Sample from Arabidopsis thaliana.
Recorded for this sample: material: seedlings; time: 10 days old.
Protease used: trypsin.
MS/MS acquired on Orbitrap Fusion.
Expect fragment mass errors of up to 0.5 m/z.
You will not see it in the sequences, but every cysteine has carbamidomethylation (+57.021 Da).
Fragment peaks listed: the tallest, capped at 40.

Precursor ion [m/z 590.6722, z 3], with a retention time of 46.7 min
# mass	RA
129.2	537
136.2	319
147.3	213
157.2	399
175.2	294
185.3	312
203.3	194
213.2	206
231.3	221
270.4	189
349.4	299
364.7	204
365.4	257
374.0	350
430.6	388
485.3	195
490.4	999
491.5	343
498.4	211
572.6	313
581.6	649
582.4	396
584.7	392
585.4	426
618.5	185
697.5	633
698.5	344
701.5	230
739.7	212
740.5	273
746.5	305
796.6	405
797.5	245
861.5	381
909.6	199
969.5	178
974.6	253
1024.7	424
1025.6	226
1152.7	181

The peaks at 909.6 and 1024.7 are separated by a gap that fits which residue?
The residue matching the gap of 115.1 is aspartate (D), residue mass 115.0.

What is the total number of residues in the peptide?
15 amino acid residues.

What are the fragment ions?
y1: 175.2
y4: 490.4
y5: 618.5
y6: 746.5
y6++: 374.0
y7: 861.5
y8: 974.6
b6: 697.5
b6++: 349.4
b7: 796.6
b8: 909.6
b9: 1024.7
b10: 1152.7
y1-H2O: 157.2
a1: 129.2
precursor-H2O+++: 584.7
y4 isotope: 491.5
b6 isotope: 698.5
b7 isotope: 797.5
b9 isotope: 1025.6

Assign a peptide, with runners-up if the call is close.
RAVLQEVLDQKPAFR
ID confidence: high, 99%

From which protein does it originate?
Translation initiation factor eIF2B subunit gamma (At5g19485, Q1G3F7), residues 217 to 231 (not unique: other genes encoding it, 2).

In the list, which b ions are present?
b6, b7, b8, b9 and b10.

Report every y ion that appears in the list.
y1, y4, y5, y6, y7 and y8.